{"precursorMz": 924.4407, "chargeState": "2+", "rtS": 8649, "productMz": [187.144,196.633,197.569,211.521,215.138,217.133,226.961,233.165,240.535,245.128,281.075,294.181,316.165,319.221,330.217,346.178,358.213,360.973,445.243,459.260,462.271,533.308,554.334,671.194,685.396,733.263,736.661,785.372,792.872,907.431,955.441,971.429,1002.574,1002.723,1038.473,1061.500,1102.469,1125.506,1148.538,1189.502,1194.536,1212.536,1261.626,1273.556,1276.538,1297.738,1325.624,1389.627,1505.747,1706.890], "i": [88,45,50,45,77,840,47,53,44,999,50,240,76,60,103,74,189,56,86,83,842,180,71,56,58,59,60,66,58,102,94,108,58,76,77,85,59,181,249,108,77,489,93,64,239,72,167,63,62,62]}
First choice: LTPFISSM(ox)GSM(ox)MAPAFK, weak or LTPFISSM(ox)GSMM(ox)APAFK, very weak or LTPFISSMGSM(ox)M(ox)APAFK, very weak
Same sequence; the site is what is uncertain.
Protein: Heat shock protein, Hsp20 family (CT1970, Q8KB28); Protein positions: 22-38; Taxon: Chlorobaculum tepidum
Labelled peaks (top candidate): a2 at 187.144, b2 at 215.138, y2 at 294.181, PAF internal at 316.165, TPF internal at 346.178, PFI internal at 358.213, y4-NH3 at 445.243, b4 at 459.260, y4 at 462.271, y5 at 533.308, b5-H2O at 554.334, y9 at 955.441, y10-CH4SO at 1038.473, y10 at 1102.469, y11-CH4SO at 1125.506, y11 at 1189.502, y12-CH4SO at 1212.536, y12 at 1276.538, y13-CH4SO at 1325.624, y13 at 1389.627

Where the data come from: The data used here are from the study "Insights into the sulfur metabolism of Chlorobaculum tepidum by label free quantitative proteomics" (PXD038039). Organism: Chlorobaculum tepidum TLS. The sample: material: whole cell lysate; time: 40 hours post incubation. Peptides were generated by digestion with trypsin. These are HCD spectra.